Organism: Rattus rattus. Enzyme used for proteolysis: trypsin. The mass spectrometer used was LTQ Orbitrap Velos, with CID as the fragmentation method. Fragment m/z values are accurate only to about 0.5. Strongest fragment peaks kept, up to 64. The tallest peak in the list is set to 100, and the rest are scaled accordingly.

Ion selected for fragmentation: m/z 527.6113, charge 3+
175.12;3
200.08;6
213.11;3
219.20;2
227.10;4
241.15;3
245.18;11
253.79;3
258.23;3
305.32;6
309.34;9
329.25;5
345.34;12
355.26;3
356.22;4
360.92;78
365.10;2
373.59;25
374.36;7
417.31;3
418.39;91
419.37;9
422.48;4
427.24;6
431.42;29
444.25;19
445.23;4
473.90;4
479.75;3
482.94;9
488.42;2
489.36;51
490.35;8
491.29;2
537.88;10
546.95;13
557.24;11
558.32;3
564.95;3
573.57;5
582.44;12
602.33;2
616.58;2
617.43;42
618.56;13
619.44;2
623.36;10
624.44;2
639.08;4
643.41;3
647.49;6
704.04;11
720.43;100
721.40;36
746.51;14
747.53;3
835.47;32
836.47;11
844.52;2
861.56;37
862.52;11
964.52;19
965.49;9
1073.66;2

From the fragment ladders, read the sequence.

Precursor record: m/z 527.6113 | charge 3+ | neutral mass 1579.812 Da.

With water plus a proton (19.018) as the starting point, the y ladder from the C-terminus reads:
y1 175.12: +156.10 = R
y3 345.34: +170.22 = a mass that would fit A + V, or G + L/I
y5 623.36: +278.02 = a mass that would fit D + Y, or F + M, or M + M(+15.99)
y6 720.43: +97.07 = P
y7 835.47: +115.04 = D
y8 964.52: +129.05 = E
From: last y ion; to: whole peptide (MH+); difference: 616.30 = a gap consistent with R + R, after taking off the terminal +304.21

Series: b; read from: N-terminus; start: a proton (1.007):
b2 489.36: +488.35 = a mass that would fit A + L/I, or P + S, after taking off the terminal +304.21
b3 617.43: +128.07 = Q
b4 746.51: +129.08 = E
b5 861.56: +115.05 = D
b7 1073.66: +212.10 = a mass that would fit D + P, or L/I + V

b 1073.66 plus y 623.36 differs from the neutral mass plus two protons by 115.19 = D
b 1073.66 plus y 345.34 differs from the neutral mass plus two protons by 162.83 = Y

Reading, N- to C-terminus: <gap 488.35>QEDPDY<gap 170.22>R (unresolved stretches are given as masses).

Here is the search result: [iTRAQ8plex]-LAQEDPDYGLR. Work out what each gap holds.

[iTRAQ8plex]-LA accounts for the 488.35 gap (calc. 488.327).
GL accounts for the 170.22 gap (calc. 170.106).
Calculated mass 1579.815 Da; observed 1579.812 Da.

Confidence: 99%
Assignments: 175.12 y1 | 345.34 y3 | 623.36 y5 | 720.43 y6 | 360.92 y6(2+) | 835.47 y7 | 964.52 y8 | 482.94 y8(2+) | 546.95 y9(2+) | 582.44 y10(2+) | 489.36 b2 | 617.43 b3 | 309.34 b3(2+) | 746.51 b4 | 861.56 b5 | 431.42 b5(2+) | 1073.66 b7 | 647.49 b9(2+) | 704.04 b10(2+) | 844.52 b5-NH3 | 418.39 b1 or y7(2+) | 618.56 b3 isotope | 624.44 y5 isotope | 721.40 y6 isotope | 747.53 b4 isotope | 836.47 y7 isotope | 862.52 b5 isotope | 965.49 y8 isotope